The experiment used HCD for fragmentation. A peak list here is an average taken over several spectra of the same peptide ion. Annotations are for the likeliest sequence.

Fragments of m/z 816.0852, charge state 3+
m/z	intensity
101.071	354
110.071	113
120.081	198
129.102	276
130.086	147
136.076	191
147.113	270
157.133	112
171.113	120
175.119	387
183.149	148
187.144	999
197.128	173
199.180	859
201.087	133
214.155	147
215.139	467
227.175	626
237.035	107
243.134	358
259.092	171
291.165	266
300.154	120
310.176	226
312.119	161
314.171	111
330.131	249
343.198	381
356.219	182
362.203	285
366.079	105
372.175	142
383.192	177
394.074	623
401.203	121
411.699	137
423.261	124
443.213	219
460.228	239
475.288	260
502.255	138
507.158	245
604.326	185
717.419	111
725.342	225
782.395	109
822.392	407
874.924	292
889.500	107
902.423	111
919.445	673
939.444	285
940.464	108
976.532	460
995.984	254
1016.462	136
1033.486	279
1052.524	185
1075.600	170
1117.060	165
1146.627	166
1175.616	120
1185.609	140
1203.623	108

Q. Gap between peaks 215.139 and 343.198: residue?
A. Measured gap 128.059 versus residue mass 128.059: a match to glutamine (Q).

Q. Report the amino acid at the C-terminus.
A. Arginine, R.

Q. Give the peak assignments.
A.
175.119	y1 +R
725.342	y6
822.392	y7 +P
411.699	y7++
919.445	y8 +P
460.228	y8++
1033.486	y9 +N
874.924	y16++
939.444	y17++ +E
995.984	y18++ +L
1052.524	y19++ +L
782.395	y21+++ +IQ
215.139	b2 +TI
343.198	b3 +Q
1203.623	b11
902.423	y8-NH3
1016.462	y9-NH3
197.128	b2-H2O
1185.609	b11-H2O
187.144	a2
1175.616	a11
300.154	LEG internal
356.219	LLE internal
101.071	imm(Q)
120.081	imm(F)

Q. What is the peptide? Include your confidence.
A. TIQLLEGELPSPINPPSGC[Carbamidomethyl]VFR + a sodium ion in place of a proton (+21.982 Da) (site open)
Conf.: confident
Could also be: n/a